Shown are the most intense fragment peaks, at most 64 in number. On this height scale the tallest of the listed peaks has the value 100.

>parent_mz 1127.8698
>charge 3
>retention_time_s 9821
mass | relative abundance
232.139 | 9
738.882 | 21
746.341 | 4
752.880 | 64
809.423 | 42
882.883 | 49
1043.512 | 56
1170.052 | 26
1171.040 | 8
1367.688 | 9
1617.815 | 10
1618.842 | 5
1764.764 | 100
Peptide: FRGEVEPIDPVAGHIPGAQC[Carbamidomethyl]AAFTDNLGDDGR - about even, 60%
Precursor neutral mass: 3380.588 Da
Annotated peaks: 232.139: y2 | 746.341: y7 | 752.880: b14++ | 809.423: b15++ | 882.883: y17++ | 1043.512: b9 | 1170.052: y23++ | 1367.688: b13 | 1617.815: b15 | 1764.764: y17

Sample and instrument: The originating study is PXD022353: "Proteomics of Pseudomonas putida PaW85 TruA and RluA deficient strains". This sample is of Pseudomonas putida KT2440 origin. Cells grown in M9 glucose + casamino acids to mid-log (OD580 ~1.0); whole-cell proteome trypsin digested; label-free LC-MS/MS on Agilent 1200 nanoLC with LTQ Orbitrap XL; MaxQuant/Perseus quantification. Recorded for this sample: strain: PaW85 (KT2440 isogenic); material: whole cells; genotype: truA deletion; medium: M9 glucose + casamino acids; time: mid-log phase. The digest was prepared with trypsin. Instrument = LTQ Orbitrap XL.